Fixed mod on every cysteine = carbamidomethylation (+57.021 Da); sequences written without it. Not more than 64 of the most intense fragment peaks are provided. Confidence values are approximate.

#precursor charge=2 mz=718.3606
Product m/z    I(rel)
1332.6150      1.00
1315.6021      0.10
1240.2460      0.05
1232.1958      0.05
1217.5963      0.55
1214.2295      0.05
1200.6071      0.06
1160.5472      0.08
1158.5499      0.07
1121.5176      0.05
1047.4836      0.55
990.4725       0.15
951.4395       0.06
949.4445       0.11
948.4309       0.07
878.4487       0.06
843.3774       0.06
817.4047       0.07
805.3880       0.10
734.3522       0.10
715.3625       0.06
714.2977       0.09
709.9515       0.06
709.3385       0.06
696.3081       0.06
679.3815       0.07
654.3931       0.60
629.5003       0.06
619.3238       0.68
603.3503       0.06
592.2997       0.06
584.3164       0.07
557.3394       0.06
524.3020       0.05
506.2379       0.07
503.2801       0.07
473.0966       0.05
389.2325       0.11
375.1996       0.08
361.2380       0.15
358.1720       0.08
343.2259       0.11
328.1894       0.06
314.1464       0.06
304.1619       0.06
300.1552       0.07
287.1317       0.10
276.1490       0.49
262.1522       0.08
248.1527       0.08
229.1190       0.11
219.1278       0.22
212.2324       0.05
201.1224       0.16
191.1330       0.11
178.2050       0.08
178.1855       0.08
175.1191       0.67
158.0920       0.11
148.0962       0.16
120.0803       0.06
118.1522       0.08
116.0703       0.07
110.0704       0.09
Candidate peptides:
  [Dimethyl:2H(4)]-ADGLGGQADLMAER (prob. 90%)
Molecular formula: C58H94[2H]4N18O22S
Calculated mass: 1434.7075 Da
Precursor mass error: -0.6 ppm
Bond coverage: 13 of 13
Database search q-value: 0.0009
From protein: Synaptic vesicle glycoprotein 2B (Sv2b, Q8BG39)
Protein positions: 71-84
Protein's organism: Mus musculus
Order not fixed by the main ion series: none
Fragment assignments:
158.0920,y1-NH3
175.1191,y1
191.1330,a2
201.1224,internal DL-CO
219.1278,b2
229.1190,internal DL
248.1527,a3
276.1490,b3
287.1317,y2-NH3
300.1552,internal ADL
304.1619,y2
314.1464,internal GGQA
358.1720,y3-NH3
361.2380,a4
375.1996,y3
389.2325,b4
503.2801,b6
506.2379,y4
619.3238,y5
734.3522,y6
805.3880,y7
817.4047,b9
990.4725,y9
1047.4836,y10
1217.5963,y12
1315.6021,y13-NH3
1332.6150,y13

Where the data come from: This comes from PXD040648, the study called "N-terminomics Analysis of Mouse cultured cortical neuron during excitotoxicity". The analysed material came from Mus musculus. Sample details: strain: C57BL/6; material: primary cortical neurons (embryonic, 7 days in vitro); medium: neurobasal medium with B27; extract: N-terminal peptide enrichment (TAILS); fraction: fraction 1. Cleaved with trypsin. MS instrument: LTQ Orbitrap | fragmentation: HCD.